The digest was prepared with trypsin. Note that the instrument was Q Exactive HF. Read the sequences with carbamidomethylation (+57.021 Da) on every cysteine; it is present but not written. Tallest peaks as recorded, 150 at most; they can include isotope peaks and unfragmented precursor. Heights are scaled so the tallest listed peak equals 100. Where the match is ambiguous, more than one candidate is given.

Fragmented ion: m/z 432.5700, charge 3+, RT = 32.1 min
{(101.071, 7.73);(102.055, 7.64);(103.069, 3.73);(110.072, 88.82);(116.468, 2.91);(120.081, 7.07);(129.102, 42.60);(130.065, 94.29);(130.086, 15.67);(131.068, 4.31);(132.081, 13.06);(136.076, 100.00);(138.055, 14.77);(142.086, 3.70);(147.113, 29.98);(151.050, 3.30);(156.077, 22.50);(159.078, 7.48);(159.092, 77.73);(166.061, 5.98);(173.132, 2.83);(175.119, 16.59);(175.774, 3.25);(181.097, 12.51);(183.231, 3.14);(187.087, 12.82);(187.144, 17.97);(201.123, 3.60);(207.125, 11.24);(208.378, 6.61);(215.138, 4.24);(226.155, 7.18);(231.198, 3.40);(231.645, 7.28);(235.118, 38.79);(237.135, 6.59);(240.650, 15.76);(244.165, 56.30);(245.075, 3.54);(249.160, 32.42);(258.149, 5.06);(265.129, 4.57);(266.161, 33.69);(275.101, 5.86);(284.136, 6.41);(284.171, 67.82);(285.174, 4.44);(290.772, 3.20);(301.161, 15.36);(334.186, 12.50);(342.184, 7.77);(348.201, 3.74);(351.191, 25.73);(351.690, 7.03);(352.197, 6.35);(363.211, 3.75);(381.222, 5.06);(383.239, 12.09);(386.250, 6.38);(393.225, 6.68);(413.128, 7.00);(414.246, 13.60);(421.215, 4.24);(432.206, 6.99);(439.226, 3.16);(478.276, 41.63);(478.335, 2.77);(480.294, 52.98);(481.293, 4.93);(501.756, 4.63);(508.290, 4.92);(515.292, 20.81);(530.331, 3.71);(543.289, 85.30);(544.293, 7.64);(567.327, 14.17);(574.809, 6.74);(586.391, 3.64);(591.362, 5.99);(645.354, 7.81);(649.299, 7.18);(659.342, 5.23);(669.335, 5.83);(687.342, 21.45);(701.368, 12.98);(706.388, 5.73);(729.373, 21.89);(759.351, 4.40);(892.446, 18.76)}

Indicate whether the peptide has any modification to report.
No reportable modification.

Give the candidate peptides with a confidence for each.
  SGRLEWSPVHK (90%)

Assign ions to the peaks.
110.072 (immonium H), 543.289 (b5), 159.092 (immonium W), 284.171 (y2), 480.294 (y4), 129.102 (y1-H2O), 266.161 (y2-H2O), 147.113 (y1), 729.373 (b6), 515.292 (a5), 240.650 (y4 2+), 130.086 (y1-NH3), 301.161 (b3), 567.327 (y5), 414.246 (b4), 334.186 (int PVH), 383.239 (y3), 544.293 (b5 isotope), 102.055 (immonium E), 284.136 (b3-NH3), 386.250 (a4), 481.293 (y4 isotope), 285.174 (y2 isotope)